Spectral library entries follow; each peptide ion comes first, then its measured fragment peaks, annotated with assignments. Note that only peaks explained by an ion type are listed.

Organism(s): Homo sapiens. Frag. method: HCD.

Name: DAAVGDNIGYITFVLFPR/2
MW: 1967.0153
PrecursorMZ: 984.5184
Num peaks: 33
120.081 6 F immonium
136.076 4 Y immonium
159.077 9 a2
175.119 7 y1
187.072 31 b2
200.140 2 int(NI-28)
228.135 3 int(NI)
255.145 3 y2-17
258.109 57 b3
272.172 23 y2
287.100 5 int(GDN)
329.183 5 a4
343.161 5 int(DNI)
357.177 12 b4
386.166 5 int(VGDN)
400.182 5 int(GDNI)
414.196 3 b5
419.240 20 y3
529.227 3 b6
532.326 14 y4
626.241 5 b7-17
631.395 13 y5
643.266 5 b7
738.346 3 b8-18
778.466 9 y6
879.510 28 y7
992.595 26 y8
1155.659 15 y9
1212.680 100 y10
1325.763 15 y11
1439.806 13 y12
1554.839 7 y13
1611.858 31 y14
Estimated probability: 99%

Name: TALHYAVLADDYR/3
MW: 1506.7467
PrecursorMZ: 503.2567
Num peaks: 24
110.072 4 H immonium
136.076 7 Y immonium
145.097 5 a2
157.134 7 int(AL-28)
173.092 3 b2
175.119 9 y1
185.129 8 int(AL)
187.071 4 int(AD)
235.108 2 int(YA)
251.150 4 int(LH)
321.156 3 y2-17
338.182 100 y2
423.236 5 b4
453.209 24 y3
568.235 47 y4
586.300 5 b5
639.271 71 y5
657.336 30 b6
728.407 5 a7
738.393 8 b7-18
752.357 23 y6
756.404 57 b7
851.432 3 y7
869.488 12 b8
Estimated probability: 99%